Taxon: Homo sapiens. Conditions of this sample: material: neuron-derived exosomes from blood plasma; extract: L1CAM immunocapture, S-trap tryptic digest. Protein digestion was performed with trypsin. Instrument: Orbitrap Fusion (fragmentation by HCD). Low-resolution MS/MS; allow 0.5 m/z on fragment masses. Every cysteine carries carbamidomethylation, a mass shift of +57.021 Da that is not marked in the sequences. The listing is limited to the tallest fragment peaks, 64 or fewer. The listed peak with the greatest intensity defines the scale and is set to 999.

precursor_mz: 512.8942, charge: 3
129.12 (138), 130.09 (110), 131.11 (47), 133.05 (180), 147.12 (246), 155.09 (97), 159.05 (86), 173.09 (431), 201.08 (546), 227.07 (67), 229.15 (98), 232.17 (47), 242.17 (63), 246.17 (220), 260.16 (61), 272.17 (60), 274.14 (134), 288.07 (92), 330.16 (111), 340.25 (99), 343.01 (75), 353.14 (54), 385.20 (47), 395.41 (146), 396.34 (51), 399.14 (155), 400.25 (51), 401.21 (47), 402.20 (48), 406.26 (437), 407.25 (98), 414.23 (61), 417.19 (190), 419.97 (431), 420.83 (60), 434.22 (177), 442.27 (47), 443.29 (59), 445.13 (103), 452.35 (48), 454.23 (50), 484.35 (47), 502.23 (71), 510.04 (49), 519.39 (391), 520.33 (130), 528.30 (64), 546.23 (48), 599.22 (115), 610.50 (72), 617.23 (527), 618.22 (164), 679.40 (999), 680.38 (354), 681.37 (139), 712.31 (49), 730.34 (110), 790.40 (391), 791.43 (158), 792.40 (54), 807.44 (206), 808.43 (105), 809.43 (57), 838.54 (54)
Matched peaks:
147.12	y1 +K
246.17	y2 +V
406.26	y3 +C
519.39	y4 +L
260.16	y4^2
679.40	y5 +C
340.25	y5^2
807.44	y6 +Q
201.08	b2 +AE
330.16	b3 +E
445.13	b4 +D
502.23	b5 +G
617.23	b6 +D
730.34	b7 +L
129.12	y1-18
229.15	y2-17
599.22	b6-18
712.31	b7-18
173.09	a2
417.19	a4
407.25	y3 isotope
520.33	y4 isotope
618.22	b6 isotope
680.38	y5 isotope
808.43	y6 isotope
Best hit: AEEDGDLQCLCVK
Chance of being right: 99%
Mass error: +0.8 ppm
Share of listed intensity explained: 62%
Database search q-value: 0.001
Neutral mass: 1535.661 Da
Order taken from the database: A1-E2